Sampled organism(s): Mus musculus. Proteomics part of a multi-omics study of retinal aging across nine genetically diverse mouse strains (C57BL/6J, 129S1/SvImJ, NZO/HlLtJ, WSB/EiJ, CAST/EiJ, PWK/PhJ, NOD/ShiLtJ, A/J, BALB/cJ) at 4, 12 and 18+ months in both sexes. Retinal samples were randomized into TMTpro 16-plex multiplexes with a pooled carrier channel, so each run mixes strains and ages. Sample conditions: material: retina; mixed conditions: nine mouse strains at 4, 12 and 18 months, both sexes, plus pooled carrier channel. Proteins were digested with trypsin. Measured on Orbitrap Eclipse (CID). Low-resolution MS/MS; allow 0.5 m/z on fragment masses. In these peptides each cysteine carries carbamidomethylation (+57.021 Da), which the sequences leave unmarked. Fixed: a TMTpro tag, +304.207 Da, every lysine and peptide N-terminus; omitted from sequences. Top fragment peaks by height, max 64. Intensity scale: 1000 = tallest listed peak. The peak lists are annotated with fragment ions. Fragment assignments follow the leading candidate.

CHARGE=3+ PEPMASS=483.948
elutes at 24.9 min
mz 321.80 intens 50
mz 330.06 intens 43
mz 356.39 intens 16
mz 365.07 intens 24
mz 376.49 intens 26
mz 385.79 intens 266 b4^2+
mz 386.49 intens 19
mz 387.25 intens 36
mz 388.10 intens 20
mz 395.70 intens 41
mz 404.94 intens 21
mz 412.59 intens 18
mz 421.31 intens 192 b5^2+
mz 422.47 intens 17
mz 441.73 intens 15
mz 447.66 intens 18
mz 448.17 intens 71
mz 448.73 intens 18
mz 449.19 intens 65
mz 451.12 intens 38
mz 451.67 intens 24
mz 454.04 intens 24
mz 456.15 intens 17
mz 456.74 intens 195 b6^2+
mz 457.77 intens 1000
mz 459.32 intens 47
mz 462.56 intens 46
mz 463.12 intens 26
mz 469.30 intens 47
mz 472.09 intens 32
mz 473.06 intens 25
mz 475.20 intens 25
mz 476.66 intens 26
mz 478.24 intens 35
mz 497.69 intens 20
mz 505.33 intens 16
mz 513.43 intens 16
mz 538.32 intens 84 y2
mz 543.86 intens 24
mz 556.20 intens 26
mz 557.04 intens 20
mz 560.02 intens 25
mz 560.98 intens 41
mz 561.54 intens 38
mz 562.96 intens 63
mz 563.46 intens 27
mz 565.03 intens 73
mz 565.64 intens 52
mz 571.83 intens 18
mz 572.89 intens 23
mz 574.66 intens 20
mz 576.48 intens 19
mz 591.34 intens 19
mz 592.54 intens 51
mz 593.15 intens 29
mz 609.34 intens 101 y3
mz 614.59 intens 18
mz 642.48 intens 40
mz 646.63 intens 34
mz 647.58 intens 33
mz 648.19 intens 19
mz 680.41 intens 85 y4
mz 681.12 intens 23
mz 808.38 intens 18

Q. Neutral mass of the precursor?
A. 1448.822 Da, which is the difference m/z − 1.00728 multiplied by 3.

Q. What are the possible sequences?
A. AEHQAASK (very strong, 99%)

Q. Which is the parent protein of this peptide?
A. Protein bassoon (Bsn, O88737), residues 441 to 448.